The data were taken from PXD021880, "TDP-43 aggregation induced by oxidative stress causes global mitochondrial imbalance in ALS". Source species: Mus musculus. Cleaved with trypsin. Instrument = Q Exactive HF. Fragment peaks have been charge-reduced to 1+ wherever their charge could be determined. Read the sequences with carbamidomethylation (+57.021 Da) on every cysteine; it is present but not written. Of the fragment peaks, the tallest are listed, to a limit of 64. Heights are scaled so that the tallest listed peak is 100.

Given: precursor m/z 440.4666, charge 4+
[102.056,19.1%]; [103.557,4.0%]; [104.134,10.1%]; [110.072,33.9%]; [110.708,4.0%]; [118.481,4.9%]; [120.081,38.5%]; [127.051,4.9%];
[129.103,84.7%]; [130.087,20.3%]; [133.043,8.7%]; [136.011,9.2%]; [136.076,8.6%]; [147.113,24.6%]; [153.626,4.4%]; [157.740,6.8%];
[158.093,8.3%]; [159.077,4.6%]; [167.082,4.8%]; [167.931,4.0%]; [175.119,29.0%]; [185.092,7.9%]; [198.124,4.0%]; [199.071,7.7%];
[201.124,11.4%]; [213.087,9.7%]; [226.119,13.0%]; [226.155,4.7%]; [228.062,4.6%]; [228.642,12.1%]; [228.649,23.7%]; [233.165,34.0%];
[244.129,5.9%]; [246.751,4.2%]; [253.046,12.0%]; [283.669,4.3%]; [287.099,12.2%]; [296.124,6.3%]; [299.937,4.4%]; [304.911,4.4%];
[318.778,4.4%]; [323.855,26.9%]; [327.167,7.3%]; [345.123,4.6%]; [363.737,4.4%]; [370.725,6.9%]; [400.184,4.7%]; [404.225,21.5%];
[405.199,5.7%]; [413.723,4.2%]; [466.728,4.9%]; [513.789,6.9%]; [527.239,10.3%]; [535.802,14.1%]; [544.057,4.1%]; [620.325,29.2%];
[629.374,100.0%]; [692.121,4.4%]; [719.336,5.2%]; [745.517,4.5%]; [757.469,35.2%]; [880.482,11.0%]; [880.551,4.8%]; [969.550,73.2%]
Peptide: NGDICETPDKPKGTAR (confident, 99%)
Formula: C71H119N23O27S
Monoisotopic mass: 1757.8366 Da
Error: +0.4 ppm
Cleavages seen: 8 of 15
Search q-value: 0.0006
Residues the ladder does not order: N1-D3, C5-E6, P8-D9, P11-K12, G13-A15
Interpreted peaks:
175.119: y1
404.225: y4
629.374: y6
757.469: y7
969.550: y9
323.855: y9^3
535.802: y10^2
287.099: b3
400.184: b4
158.093: y1-NH3
370.725: y7-NH3^2
102.056: imm E
133.043: imm C(cam)